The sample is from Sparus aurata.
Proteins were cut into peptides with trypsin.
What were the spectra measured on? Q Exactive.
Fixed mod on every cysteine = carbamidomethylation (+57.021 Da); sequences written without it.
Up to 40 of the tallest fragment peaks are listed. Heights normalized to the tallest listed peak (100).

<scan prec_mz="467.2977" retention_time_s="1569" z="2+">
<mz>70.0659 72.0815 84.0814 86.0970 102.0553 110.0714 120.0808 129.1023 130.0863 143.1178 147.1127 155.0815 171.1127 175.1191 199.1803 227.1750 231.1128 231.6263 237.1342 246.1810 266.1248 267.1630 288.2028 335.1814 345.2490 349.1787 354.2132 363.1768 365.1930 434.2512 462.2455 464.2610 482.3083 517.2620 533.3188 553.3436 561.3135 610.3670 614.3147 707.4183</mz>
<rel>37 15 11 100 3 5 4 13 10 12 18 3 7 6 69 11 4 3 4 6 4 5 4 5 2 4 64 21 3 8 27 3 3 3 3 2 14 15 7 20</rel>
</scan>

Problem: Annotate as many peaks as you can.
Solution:
mz,ion
147.1127,y1
246.1810,y2
345.2490,y3
482.3083,y4
553.3436,y5
610.3670,y6
707.4183,y7
354.2132,y7^2
227.1750,b2
129.1023,y1-H2O
130.0863,y1-NH3
199.1803,a2
155.0815,internal-PG
237.1342,internal-HV
266.1248,internal-GAH
363.1768,internal-PGAH
365.1930,internal-GAHV
462.2455,internal-PGAHV
561.3135,internal-PGAHVV
70.0659,immonium P
72.0815,immonium V
84.0814,immonium K-NH3
86.0970,immonium L/I
110.0714,immonium H

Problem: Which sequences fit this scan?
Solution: LIPGAHVVK, secure, 99%

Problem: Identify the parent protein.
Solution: STEAP family member 4 (STEAP4, A0A671TTR3), residues 137 to 145.